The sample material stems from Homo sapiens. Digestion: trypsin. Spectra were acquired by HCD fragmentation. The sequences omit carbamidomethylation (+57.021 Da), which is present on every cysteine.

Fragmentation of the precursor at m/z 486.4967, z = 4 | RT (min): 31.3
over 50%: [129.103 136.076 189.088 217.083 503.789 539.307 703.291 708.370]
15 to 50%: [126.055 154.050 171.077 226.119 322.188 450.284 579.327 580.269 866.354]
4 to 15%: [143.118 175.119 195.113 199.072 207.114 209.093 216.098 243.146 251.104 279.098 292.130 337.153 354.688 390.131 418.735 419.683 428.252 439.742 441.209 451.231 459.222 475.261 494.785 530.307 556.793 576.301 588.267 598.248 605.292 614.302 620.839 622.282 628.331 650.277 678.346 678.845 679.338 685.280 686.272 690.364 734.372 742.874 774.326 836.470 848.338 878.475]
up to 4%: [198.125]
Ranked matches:
* SQ[+0.9840]NKEDYAGLKEEFRK	60%
* SQN[+0.9840]KEDYAGLKEEFRK	40%
The doubt is over which residue is modified.
Taxon: Homo sapiens
Peak assignments, assuming the first: 129.103 (y1-H2O+) | 136.076 (Imm-Y) | 189.088 (a2+) | 199.072 (b2-H2O+) | 217.083 (b2+) | 243.146 (internal-NK) | 251.104 (internal-DY-CO) | 279.098 (internal-DY) | 292.130 (internal-YAG) | 354.688 (y5++) | 418.735 (y6++) | 428.252 (internal-GLKE) | 441.209 (b4-H2O+) | 450.284 (y3+) | 459.222 (b4+) | 494.785 (y8-H2O++) | 503.789 (y8++) | 530.307 (y9-H2O++) | 539.307 (y9++) | 576.301 (y14+++) | 579.327 (y4+) | 588.267 (b5+) | 620.839 (y10++) | 678.346 (y11++) | 678.845 (y11++ iso1) | 685.280 (b6-H2O+) | 690.364 (y5-H2O+) | 703.291 (b6+) | 708.370 (y5+) | 742.874 (y12++) | 836.470 (y6+) | 848.338 (b7-H2O+) | 866.354 (b7+)